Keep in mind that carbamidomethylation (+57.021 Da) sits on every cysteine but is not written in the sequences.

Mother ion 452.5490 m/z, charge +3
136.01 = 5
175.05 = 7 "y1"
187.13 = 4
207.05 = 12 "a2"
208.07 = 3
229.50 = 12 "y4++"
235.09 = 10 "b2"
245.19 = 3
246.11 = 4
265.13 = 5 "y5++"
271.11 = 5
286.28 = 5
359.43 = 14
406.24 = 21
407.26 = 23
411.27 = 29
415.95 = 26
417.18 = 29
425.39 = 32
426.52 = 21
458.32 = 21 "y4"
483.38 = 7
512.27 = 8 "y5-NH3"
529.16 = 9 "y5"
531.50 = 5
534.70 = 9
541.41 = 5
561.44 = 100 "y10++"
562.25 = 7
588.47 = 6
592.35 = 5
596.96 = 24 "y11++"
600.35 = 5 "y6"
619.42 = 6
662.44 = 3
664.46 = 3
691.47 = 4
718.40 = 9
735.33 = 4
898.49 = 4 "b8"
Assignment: YASDRYAAPADR (prob. 0.99)
Modified residues: none; Formula: C58H86N18O20; Monoisotopic mass: 1354.6266 Da; Intensity explained: 42%; Observed mass: 1354.625 Da; Order taken from the database: S3-Y6, P9-D11

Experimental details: This one is from Arabidopsis thaliana. Digestion enzyme: trypsin. Measurements were performed with LTQ Orbitrap Velos as the instrument. Low-resolution MS/MS; allow 0.5 m/z on fragment masses.